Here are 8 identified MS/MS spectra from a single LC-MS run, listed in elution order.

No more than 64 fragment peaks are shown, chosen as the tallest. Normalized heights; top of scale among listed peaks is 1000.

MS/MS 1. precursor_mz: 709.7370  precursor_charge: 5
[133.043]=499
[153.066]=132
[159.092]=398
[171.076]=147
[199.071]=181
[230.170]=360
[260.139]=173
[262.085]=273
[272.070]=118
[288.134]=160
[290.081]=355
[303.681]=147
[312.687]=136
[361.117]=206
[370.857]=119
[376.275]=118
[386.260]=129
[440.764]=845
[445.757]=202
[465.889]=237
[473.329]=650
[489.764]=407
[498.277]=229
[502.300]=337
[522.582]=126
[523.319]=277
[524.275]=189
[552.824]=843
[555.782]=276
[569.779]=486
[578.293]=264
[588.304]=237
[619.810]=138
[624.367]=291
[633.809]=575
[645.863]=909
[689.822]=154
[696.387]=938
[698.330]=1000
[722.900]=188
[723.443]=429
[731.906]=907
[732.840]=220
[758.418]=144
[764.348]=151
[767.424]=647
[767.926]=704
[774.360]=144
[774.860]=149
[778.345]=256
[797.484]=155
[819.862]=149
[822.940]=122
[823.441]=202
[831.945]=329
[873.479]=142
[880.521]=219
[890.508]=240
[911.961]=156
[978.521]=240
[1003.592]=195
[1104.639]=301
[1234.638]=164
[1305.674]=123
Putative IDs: {"[TMT6plex]-VGHTVGM[Oxidation]DC[Carbamidomethyl]QEC[Carbamidomethyl]TC[Carbamidomethyl]EAATWTLTC[Carbamidomethyl]RPK[TMT6plex] via the M+2 peak": "98%"}
Matched intensity: 60% | Bond coverage: 14 of 25 | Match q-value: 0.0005 | Protein's organism: Homo sapiens
Fragment matches: 696.39 y9 2+ | 645.86 y8 2+ | 731.91 y10 2+ | 552.82 y7 2+ | 767.93 y11 2+ isotope | 473.33 y2 | 767.42 y11 2+ | 133.04 immonium C(cam) | 159.09 immonium W | 230.17 whole tag | 290.08 int EC[Carbamidomethyl] | 502.30 y6 2+ | 831.95 y12 2+ | 1104.64 y7 | 624.37 b4 | 523.32 b3 | 262.09 int C[Carbamidomethyl]T | 890.51 y5 | 978.52 b8-CH4SO | 361.12 int C[Carbamidomethyl]EA | 445.76 y5 2+ | 823.44 y12-H2O 2+ isotope | 1003.59 y6 | 722.90 y10-H2O 2+ | 260.14 int TW-CO | 288.13 int TW | 911.96 y13 2+ | 303.68 b4-H2O 2+ | 758.42 y11-H2O 2+ | 873.48 y5-NH3 | 312.69 b4 2+ | 386.26 b2 | 822.94 y12-H2O 2+ | 272.07 int EC[Carbamidomethyl]-H2O | 376.28 y1

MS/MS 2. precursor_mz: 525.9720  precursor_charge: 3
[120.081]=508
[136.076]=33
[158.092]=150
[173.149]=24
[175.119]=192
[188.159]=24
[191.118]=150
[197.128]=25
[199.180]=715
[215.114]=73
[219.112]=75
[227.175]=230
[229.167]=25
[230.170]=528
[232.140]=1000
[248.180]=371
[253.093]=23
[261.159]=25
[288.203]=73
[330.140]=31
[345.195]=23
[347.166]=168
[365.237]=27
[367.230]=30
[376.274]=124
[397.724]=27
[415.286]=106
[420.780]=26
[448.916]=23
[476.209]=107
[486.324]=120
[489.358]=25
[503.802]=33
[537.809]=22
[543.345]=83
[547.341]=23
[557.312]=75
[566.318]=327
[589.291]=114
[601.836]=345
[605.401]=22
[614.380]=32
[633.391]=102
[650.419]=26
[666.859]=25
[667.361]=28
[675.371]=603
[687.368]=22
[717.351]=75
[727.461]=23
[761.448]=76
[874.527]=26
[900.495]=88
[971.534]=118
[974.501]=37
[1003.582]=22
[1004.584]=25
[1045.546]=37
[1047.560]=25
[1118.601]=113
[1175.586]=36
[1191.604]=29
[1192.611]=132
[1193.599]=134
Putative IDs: {"LIFAGK[TMT6plex]QLEDGR": "99%"}
Error: -2.6 ppm | Matched intensity: 75% | Bond coverage: 10 of 11 | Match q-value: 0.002
Fragment matches: 232.14 y2 | 199.18 a2 | 675.37 y10 2+ | 230.17 whole tag | 120.08 immonium F | 601.84 y9 2+ | 566.32 y8 2+ | 227.18 b2 | 175.12 y1 | 347.17 y3 | 158.09 y1-NH3 | 191.12 int FA-CO | 486.32 int K[TMT6plex]Q | 589.29 y5 | 476.21 y4 | 415.29 int GK[TMT6plex] | 633.39 int FAGK[TMT6plex] | 543.35 int GK[TMT6plex]Q | 557.31 y8-H2O 2+ | 717.35 y6 | 219.11 int FA | 215.11 y2-NH3 | 614.38 int AGK[TMT6plex]Q | 330.14 y3-NH3 | 667.36 y10-NH3 2+ isotope | 261.16 int IF | 666.86 y10-NH3 2+ | 537.81 y7 2+

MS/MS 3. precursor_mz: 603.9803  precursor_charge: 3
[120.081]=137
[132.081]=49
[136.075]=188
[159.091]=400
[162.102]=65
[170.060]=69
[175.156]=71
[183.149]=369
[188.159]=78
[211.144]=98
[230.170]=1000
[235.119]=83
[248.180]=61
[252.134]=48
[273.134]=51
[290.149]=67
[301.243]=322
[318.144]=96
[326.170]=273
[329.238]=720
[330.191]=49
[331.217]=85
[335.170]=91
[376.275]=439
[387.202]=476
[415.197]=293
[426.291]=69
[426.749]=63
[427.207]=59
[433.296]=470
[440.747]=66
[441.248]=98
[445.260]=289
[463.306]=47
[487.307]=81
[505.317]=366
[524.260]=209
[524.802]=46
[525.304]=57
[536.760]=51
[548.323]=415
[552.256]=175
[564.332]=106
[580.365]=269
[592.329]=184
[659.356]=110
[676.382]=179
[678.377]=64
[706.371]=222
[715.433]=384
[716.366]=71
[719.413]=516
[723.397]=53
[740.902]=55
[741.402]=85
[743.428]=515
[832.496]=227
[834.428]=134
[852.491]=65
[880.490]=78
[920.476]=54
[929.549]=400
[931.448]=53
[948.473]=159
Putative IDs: {"[TMT6plex]-TNFNQNWQDGK[TMT6plex]": "99%"}
Error: -1.1 ppm | Matched intensity: 37% | Bond coverage: 10 of 10 | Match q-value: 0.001 | Protein's organism: Homo sapiens
Fragment matches: 230.17 whole tag | 433.30 y2 | 376.28 y1 | 548.32 y3 | 159.09 immonium W | 445.26 b2 | 706.37 b4 | 592.33 b3 | 676.38 y4 | 948.47 b6 | 120.08 immonium F | 834.43 b5 | 659.36 y4-NH3 | 564.33 a3 | 331.22 b1 | 678.38 a4 | 920.48 a6 | 931.45 b6-NH3

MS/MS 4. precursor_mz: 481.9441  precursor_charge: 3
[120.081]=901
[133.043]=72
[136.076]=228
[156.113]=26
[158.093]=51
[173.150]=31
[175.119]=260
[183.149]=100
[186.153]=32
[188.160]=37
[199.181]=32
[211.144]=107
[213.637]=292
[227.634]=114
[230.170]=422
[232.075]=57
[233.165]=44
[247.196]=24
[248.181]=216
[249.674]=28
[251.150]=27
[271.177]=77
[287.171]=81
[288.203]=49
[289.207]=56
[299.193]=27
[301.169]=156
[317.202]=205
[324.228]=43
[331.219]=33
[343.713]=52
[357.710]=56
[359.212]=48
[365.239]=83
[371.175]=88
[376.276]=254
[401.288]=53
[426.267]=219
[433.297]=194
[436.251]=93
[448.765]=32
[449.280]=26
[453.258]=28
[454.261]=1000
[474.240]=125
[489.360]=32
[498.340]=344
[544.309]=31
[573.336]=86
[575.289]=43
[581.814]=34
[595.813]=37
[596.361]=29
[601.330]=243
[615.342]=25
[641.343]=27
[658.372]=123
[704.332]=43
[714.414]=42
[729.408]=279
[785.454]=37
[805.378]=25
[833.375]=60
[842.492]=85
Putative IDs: {"[TMT6plex]-SHFLAC[Carbamidomethyl]PLLR via the M+1 peak": "99%"}
Matched intensity: 70% | Bond coverage: 9 of 9 | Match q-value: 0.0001 | Protein's organism: Homo sapiens
Fragment matches: 454.26 b2 | 120.08 immonium F | 230.17 whole tag | 498.34 y4 | 729.41 y6 | 175.12 y1 | 601.33 b3 | 426.27 a2 | 317.20 b1 | 301.17 b3 2+ | 658.37 y5 | 227.63 b2 2+ | 211.14 int PL | 183.15 int PL-CO | 436.25 b2-H2O | 371.18 int C[Carbamidomethyl]PL | 573.34 a3 | 842.49 y7 | 271.18 y2-NH3 | 133.04 immonium C(cam) | 232.08 int AC[Carbamidomethyl] | 289.21 a1 | 357.71 b4 2+ | 401.29 y3 | 158.09 y1-NH3 | 288.20 y2 | 324.23 int PLL | 714.41 b4 | 785.45 b5 | 249.67 y4 2+ | 641.34 y5-NH3

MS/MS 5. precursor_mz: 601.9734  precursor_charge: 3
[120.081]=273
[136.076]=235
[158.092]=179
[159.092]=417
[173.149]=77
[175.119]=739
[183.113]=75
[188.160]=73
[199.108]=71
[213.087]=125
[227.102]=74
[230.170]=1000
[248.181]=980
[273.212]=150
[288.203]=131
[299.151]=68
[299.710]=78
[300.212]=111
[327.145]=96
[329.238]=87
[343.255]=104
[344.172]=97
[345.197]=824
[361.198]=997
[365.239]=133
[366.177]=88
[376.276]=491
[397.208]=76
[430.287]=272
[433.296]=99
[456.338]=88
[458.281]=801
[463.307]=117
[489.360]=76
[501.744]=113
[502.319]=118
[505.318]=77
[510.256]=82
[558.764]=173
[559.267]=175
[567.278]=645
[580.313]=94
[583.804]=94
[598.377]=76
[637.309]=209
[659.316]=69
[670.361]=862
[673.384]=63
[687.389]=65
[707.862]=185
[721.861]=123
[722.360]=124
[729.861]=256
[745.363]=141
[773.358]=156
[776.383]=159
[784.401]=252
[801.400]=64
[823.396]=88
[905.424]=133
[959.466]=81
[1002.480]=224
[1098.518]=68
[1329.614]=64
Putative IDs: {"[TMT6plex]-DLPDNPERFEWR via the M+1 peak": "99%"}
Matched intensity: 67% | Bond coverage: 8 of 11 | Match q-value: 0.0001 | Protein's organism: Homo sapiens
Fragment matches: 230.17 whole tag | 361.20 y2 | 670.36 b4 | 345.20 b1 | 458.28 b2 | 175.12 y1 | 567.28 y8 2+ | 159.09 immonium W | 120.08 immonium F | 430.29 a2 | 729.86 y11 2+ | 784.40 b5 | 1002.48 y7-NH3 | 637.31 y4 | 158.09 y1-NH3 | 559.27 y8-NH3 2+ isotope | 558.76 y8-NH3 2+ | 776.38 y5-NH3 | 905.42 y6-NH3 | 213.09 int PD | 722.36 b10 2+ isotope | 721.86 b10 2+ | 501.74 y7-NH3 2+ | 344.17 y2-NH3 | 583.80 b8 2+ | 510.26 y7 2+ | 397.21 y5 2+ | 227.10 int PE | 199.11 int PE-CO | 659.32 int PERFE

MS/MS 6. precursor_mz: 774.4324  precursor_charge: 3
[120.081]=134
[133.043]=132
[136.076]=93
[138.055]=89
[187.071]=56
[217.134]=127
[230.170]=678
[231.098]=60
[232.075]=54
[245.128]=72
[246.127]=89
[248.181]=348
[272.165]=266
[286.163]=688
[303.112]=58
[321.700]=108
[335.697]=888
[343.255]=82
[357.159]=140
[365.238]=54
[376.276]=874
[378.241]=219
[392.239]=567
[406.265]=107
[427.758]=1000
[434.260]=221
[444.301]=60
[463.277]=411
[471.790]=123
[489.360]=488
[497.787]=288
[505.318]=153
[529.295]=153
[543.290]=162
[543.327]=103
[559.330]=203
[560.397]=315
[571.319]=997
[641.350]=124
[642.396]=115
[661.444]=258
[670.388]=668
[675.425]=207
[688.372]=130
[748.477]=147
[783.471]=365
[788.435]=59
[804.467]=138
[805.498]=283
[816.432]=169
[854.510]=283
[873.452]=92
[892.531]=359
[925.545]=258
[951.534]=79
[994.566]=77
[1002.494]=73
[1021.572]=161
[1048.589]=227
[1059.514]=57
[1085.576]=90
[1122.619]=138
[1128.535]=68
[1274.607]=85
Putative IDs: {"[TMT6plex]-GFHVIAAC[Carbamidomethyl]LTESGSTALK[TMT6plex] via the M+1 peak": "99%"}
Matched intensity: 73% | Bond coverage: 16 of 17 | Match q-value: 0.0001 | Protein's organism: Homo sapiens
Fragment matches: 427.76 b6 2+ | 571.32 b3 | 335.70 b4 2+ | 376.28 y1 | 286.16 b3 2+ | 230.17 whole tag | 670.39 b4 | 392.24 b5 2+ | 489.36 y2 | 463.28 b7 2+ | 783.47 b5 | 892.53 y7 | 560.40 y3 | 805.50 y6 | 854.51 b6 | 925.55 b7 | 661.44 y4 | 434.26 b2 | 543.29 b8 2+ | 1021.57 y8 | 748.48 y5 | 1122.62 y9 | 120.08 immonium F | 133.04 immonium C(cam) | 641.35 b10-H2O 2+ | 642.40 a4 | 406.27 a2 | 543.33 a3 | 1085.58 b8 | 231.10 int TE | 303.11 int AAC[Carbamidomethyl] | 232.08 int AC[Carbamidomethyl]

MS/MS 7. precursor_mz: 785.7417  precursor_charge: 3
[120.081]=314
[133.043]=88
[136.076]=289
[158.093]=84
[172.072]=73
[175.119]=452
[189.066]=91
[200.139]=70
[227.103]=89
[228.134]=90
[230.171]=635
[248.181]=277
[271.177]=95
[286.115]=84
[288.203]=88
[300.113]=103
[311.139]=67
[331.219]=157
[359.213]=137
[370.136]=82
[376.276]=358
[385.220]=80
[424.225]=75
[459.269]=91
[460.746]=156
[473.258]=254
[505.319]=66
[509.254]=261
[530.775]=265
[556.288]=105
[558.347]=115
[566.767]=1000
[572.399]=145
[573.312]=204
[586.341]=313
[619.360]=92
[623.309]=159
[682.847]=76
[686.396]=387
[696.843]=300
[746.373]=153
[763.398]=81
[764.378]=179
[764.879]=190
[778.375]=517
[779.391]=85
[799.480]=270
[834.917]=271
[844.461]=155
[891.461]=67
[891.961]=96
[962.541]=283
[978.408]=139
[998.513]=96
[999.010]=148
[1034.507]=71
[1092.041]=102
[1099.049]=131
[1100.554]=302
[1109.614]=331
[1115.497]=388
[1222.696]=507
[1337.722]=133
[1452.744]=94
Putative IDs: {"[TMT6plex]-EGGLC[Carbamidomethyl]RDDIFYILNGNIR via the M+1 peak": "99%"}
Matched intensity: 74% | Bond coverage: 15 of 17 | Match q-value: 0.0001 | Protein's organism: Homo sapiens
Fragment matches: 566.77 b8 2+ | 230.17 whole tag | 778.38 b11 2+ | 1222.70 y10 | 175.12 y1 | 1115.50 b8-NH3 | 686.40 y6 | 1109.61 y9 | 120.08 immonium F | 586.34 b4 | 696.84 b10 2+ | 136.08 immonium Y | 962.54 y8 | 834.92 b12 2+ | 799.48 y7 | 509.25 b7 2+ | 473.26 b3 | 573.31 y5 | 623.31 b9 2+ | 331.22 a1 | 746.37 b5 | 999.01 y17 2+ isotope | 359.21 b1 | 1337.72 y11 | 558.35 a4 | 556.29 y5-NH3 | 891.96 b13 2+ isotope | 998.51 y17 2+ | 271.18 y2-NH3 | 1452.74 y12 | 459.27 y4 | 228.13 int LN | 288.20 y2 | 133.04 immonium C(cam) | 286.12 int NGN | 158.09 y1-NH3 | 385.22 y3-NH3 | 424.23 int IFY | 172.07 int NG | 200.14 int LN-CO | 311.14 int FY | 891.46 b13 2+

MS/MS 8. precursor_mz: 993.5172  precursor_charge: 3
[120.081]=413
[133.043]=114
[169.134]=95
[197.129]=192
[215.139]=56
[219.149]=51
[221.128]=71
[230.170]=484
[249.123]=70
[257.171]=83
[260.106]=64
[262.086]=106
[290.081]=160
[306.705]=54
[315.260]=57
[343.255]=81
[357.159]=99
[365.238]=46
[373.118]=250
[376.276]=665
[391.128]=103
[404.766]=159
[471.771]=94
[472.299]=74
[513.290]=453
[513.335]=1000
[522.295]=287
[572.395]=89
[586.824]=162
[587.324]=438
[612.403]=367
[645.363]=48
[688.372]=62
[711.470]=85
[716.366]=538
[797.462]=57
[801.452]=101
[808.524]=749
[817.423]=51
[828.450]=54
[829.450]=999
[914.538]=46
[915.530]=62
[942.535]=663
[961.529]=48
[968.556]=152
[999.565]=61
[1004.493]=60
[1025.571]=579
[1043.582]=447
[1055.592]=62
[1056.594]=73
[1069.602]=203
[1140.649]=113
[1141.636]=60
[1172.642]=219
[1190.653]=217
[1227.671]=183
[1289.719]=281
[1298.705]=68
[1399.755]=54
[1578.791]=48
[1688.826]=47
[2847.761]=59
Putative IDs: {"[TMT6plex]-IEDELITFVC[Carbamidomethyl]ETASATC[Carbamidomethyl]PVVHK[TMT6plex] via the M+1 peak": "99%"}
Matched intensity: 86% | Bond coverage: 20 of 21 | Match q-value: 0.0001 | Protein's organism: Homo sapiens
Fragment matches: 513.34 y2 | 829.45 b5 | 808.52 y5 | 376.28 y1 | 942.54 b6 | 1025.57 b7-H2O | 716.37 b4 | 230.17 whole tag | 1043.58 b7 | 587.32 b3 | 120.08 immonium F | 612.40 y3 | 1289.72 b9 | 373.12 int C[Carbamidomethyl]ET-H2O | 1172.64 b8-H2O | 1190.65 b8 | 1069.60 y7 | 197.13 int PV | 1227.67 y9 | 290.08 int C[Carbamidomethyl]E | 404.77 y5 2+ | 968.56 y6 | 133.04 immonium C(cam) | 1140.65 y8 | 262.09 int TC[Carbamidomethyl] | 391.13 int C[Carbamidomethyl]ET | 801.45 a5 | 357.16 int C[Carbamidomethyl]PV | 169.13 int PV-CO | 711.47 y4 | 257.17 y2 2+ | 343.26 b1 | 472.30 b2 | 221.13 int TF-CO | 249.12 int TF | 1298.71 y10 | 260.11 int VC[Carbamidomethyl] | 688.37 a4 | 315.26 a1 | 215.14 int IT | 1399.76 y11 | 306.71 y3 2+ | 1578.79 b11 | 1688.83 y13 | 914.54 a6

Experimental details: The sample was taken from Homo sapiens. The sample: material: lung tissue; clinical group: never-smoker lung adenocarcinoma without EGFR or ALK alteration; extract: tryptic peptides, high-pH reversed-phase fraction, global proteome; fraction: 21. Protease for the digest: trypsin. Which instrument and fragmentation? Q Exactive and HCD.